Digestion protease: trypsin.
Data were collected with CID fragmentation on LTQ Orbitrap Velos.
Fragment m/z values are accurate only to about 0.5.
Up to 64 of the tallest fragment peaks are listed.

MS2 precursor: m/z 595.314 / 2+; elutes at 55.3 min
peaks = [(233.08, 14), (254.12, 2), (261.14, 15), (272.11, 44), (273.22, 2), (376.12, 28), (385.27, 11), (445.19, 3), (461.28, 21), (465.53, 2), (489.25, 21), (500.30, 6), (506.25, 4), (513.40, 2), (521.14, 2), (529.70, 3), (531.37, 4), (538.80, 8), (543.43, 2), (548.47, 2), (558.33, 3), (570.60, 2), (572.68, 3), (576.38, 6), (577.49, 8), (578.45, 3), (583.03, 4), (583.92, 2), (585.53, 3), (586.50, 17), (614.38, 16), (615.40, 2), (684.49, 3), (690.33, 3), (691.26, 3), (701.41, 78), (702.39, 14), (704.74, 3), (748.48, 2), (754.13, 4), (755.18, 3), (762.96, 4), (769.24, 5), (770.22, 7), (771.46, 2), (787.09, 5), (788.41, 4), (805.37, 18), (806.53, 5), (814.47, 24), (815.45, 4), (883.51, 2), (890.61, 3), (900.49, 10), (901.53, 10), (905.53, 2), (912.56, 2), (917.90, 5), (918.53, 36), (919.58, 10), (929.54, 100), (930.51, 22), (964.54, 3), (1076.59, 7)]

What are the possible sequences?
IFDISNDIPR
Conf.: firm

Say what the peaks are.
233.08: a2 | 254.12: y2-H2O | 261.14: b2 | 272.11: y2 | 376.12: b3 | 385.27: y3 | 461.28: a4 | 489.25: b4 | 500.30: y4 | 538.80: y9^2 | 558.33: b5-H2O | 576.38: b5 | 586.50: precursor-H2O^2 | 614.38: y5 | 615.40: y5+i | 690.33: b6 | 701.41: y6 | 702.39: y6+i | 788.41: b7-NH3 | 805.37: b7 | 806.53: b7+i | 814.47: y7 | 815.45: y7+i | 900.49: b8-H2O | 901.53: b8-NH3 | 912.56: y8-NH3 | 918.53: b8 | 919.58: b8+i | 929.54: y8 | 930.51: y8+i | 1076.59: y9